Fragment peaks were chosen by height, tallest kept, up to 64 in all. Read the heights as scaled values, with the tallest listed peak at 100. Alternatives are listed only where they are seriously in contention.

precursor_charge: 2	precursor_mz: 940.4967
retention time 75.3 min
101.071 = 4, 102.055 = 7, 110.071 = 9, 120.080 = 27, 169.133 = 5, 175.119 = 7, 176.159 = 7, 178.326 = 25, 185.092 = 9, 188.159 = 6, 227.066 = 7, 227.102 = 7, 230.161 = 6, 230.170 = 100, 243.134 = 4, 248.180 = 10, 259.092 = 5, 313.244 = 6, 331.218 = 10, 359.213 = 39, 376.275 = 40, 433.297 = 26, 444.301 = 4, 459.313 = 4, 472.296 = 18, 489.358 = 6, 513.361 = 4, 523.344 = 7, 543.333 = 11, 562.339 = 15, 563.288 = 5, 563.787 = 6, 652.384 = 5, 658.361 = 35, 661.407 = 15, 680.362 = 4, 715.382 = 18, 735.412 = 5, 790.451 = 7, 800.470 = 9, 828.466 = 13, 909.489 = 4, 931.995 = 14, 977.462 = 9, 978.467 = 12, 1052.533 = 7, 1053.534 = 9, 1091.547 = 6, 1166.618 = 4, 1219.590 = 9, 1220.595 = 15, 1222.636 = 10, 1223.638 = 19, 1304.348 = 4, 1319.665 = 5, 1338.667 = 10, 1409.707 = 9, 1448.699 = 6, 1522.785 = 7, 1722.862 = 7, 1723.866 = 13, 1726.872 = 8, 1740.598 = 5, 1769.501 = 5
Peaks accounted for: y(1) (376.275) | y(2) (433.297) | y(3) (562.339) | y(4) (661.407) | y(5) (790.451) | y(7) (1052.533) | y(9) (1222.636) | b(1) (359.213) | b(2) (472.296) | b(3) (543.333) | b(4) (658.361) | b(5) (715.382) | b(6) (828.466) | b(7) (977.462) | b(9) (1219.590) | a(1) (331.218) | a(2) (444.301) | a(6) (800.470) | internal LE (243.134) | immonium E (102.055) | cleaved tag (230.170) | y(7) 13C (1053.534)
Candidates, best first:
1. (+229.16)-EIADGLC(+45.99)LEVEGK(+229.16): 99%
Modifications: a TMT 6/10/11-plex tag on the N-terminus, methylthio (MMTS) blocking on C7 and a TMT 6/10/11-plex tag on K13; Elemental formula: C75[13C]8H140N16[15N]2O26S2; Monoisotopic mass: 1878.9837 Da; Mass error: -2.6 ppm; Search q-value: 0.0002; Protein: Translationally-controlled tumor protein (Tpt1, P63028); Taxon: Mus musculus; Neutral mass: 1878.979 Da; Order not fixed by the main ion series: none

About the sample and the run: The biological source of the sample is Mus musculus. Cleaved with trypsin. The data come from Orbitrap Fusion Lumos.